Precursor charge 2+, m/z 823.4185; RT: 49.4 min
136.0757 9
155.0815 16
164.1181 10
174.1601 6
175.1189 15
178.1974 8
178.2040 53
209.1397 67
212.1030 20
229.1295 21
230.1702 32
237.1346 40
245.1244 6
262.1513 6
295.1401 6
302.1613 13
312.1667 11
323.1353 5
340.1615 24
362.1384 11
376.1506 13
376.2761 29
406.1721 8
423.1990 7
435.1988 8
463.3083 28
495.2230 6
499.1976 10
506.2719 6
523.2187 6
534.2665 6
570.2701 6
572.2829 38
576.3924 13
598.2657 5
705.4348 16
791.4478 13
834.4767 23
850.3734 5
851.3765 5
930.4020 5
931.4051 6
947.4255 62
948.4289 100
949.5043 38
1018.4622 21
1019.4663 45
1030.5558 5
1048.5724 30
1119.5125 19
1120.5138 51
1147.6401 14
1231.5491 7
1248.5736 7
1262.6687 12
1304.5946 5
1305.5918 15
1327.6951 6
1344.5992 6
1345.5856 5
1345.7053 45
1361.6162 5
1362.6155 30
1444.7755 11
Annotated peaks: {"a2": 209.1397, "y10-CH4SO": 1345.7053, "b2": 237.1346, "y6": 949.5043, "intact tag": 230.1702, "y7": 1048.5724, "y1": 376.2761, "y2": 463.3083, "b6-H2O²⁺": 340.1615, "y5": 834.4767, "y4": 705.4348, "y8": 1147.6401, "y3": 576.3924, "y9": 1262.6687, "y11-CH4SO": 1444.7755, "internal VM[+15.9949]D": 362.1384, "b4": 499.1976, "b4-CH4SO": 435.1988, "a5": 570.2701, "b5-CH4SO": 534.2665, "y7-H2O": 1030.5558, "b5": 598.2657}
Possible peptides: {"HVM[+15.9949]DVVDEELSK[+229.1629]": "99%"}
Formula: C67[13C]4H117N16[15N]O25S | Calculated monoisotopic mass: 1644.8232 Da | Error: -0.4 ppm | Cleavages seen: 10 of 11 | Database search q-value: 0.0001 | Source protein: Lon protease homolog, mitochondrial (Lonp1, Q8CGK3) | Precursor neutral mass: 1644.822 Da

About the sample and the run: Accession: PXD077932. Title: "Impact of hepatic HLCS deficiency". The sample was sourced from Mus musculus. The sample: run type: fraction series; material: liver; genotype: Hlcs floxed; time: 24 h fasted; tmt mix: eGFP-injected control and iCre-injected Hlcs liver knockout; fraction: 15. Digestion was done with trypsin. These are HCD spectra acquired on Orbitrap Fusion Lumos.